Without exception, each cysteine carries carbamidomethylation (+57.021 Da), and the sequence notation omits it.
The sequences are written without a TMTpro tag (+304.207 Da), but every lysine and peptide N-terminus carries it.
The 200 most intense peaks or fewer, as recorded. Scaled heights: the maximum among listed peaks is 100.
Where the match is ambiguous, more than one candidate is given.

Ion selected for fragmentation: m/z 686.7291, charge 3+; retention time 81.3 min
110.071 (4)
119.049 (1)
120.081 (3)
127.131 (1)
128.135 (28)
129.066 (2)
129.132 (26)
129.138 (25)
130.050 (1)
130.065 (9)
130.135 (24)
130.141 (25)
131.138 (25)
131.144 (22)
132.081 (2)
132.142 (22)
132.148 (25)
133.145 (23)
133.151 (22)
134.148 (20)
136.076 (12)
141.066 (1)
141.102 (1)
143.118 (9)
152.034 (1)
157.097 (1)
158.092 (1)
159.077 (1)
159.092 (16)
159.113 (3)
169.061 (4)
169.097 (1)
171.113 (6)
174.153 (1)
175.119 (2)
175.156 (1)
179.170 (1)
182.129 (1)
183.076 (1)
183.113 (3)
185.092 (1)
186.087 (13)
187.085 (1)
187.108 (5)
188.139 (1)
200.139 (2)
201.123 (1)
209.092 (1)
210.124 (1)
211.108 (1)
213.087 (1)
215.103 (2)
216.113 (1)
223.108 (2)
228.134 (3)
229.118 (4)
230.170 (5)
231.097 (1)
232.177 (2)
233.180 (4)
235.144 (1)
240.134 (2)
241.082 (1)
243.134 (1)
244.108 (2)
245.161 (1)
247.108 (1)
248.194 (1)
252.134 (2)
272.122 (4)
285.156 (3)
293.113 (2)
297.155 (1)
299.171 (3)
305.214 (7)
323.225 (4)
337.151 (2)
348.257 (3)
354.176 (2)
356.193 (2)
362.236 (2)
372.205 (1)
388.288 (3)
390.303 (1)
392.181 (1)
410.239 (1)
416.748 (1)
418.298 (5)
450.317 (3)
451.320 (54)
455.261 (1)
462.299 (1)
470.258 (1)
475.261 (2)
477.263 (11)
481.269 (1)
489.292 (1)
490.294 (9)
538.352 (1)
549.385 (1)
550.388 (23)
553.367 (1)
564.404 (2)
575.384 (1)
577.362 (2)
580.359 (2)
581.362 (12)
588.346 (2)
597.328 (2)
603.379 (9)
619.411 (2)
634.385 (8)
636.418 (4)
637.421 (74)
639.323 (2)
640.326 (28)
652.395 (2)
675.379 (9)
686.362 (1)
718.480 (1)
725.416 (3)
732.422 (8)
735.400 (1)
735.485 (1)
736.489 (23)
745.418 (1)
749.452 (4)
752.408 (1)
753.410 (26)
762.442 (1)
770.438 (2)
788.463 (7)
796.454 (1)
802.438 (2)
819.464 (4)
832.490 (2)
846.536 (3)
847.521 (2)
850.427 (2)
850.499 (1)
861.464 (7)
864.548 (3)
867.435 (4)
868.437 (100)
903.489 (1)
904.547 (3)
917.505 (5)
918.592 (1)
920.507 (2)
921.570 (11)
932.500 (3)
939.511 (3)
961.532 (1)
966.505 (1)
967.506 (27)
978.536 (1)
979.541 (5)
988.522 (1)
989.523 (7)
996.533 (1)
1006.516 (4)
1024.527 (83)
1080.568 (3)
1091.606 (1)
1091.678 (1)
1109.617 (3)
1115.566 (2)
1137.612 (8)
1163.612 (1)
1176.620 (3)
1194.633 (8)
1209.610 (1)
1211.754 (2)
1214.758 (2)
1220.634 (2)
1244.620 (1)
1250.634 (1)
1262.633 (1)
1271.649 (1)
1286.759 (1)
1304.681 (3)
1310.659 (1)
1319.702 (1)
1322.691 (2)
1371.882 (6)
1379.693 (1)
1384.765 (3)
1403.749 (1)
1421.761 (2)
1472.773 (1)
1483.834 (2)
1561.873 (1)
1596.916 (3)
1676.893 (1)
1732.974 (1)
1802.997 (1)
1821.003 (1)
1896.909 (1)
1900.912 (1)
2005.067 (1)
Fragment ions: 451.32 y1 +K, 550.39 y2 +V, 637.42 y3 +S, 736.49 y4 +V, 864.55 y5 +Q, 921.57 y6 +G, 1091.68 y8 +GI, 362.24 b1 +G, 477.26 b2 +D, 640.33 b3 +Y, 753.41 b4 +L, 868.44 b5 +D, 967.51 b6 +V, 1024.53 b7 +G, 1137.61 b8 +I, 1194.63 b9 +G, 1322.69 b10 +Q, 1421.76 b11 +V, 619.41 y3-H2O, 718.48 y4-H2O, 846.54 y5-H2O, 847.52 y5-NH3, 904.55 y6-NH3, 735.40 b4-H2O, 850.43 b5-H2O, 1006.52 b7-H2O, 1176.62 b9-H2O, 1304.68 b10-H2O, 1403.75 b11-H2O, 725.42 a4, 939.51 a6, 996.53 a7, 1109.62 a8, 143.12 internal-GI-CO, 157.10 internal-VG, 158.09 internal-GQ-CO, 159.11 internal-VS-CO, 169.10 internal-VS-H2O, 171.11 internal-GI, 186.09 internal-GQ, 187.11 internal-VS, 200.14 internal-QV-CO, 201.12 internal-LD-CO, 215.10 internal-DV, 228.13 internal-QV, 229.12 internal-LD, 272.12 internal-DVG, 285.16 internal-GQV, 299.17 internal-IGQ, 356.19 internal-GIGQ, 392.18 internal-DYL, 136.08 imm. Y, 305.21 whole tag, 127.13 reporter ion, 128.14 reporter ion, 129.13 reporter ion, 129.14 reporter ion, 130.14 reporter ion, 130.14 reporter ion, 131.14 reporter ion, 131.14 reporter ion, 132.14 reporter ion, 132.15 reporter ion, 133.15 reporter ion, 133.15 reporter ion, 134.15 reporter ion
Best candidate: GDYLDVGIGQVSVK
Match probability: 99%
Modified residues: only the fixed ones | Error: +0.0 ppm | Matched intensity: 74% | Backbone bonds with an ion: 13 of 13 | Measured neutral mass: 2057.165 Da | Order not fixed by the main ion series: none
Further peaks fit a co-eluting peptide: LYPATEYEISLNSVR/3 at m/z 687.04, with 175.12 y1, 475.26 y4, 581.36 b2, 588.35 y5, 675.38 y6, 749.45 b4, 788.46 y7, 850.50 b5, 917.51 y8, 979.54 b6, 1080.57 y9, 1209.61 y10, 1271.65 b8, 1310.66 y11

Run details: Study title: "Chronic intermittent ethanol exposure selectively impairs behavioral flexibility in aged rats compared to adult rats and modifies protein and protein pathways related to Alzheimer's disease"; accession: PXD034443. Sample from Rattus norvegicus. Sample details: material: hippocampus; time: aged (70 weeks old at start); tmt mix: ethanol gavage and water gavage rats; fraction: 4. The peptides result from digestion with trypsin. The mass spectrometer was Q Exactive HF.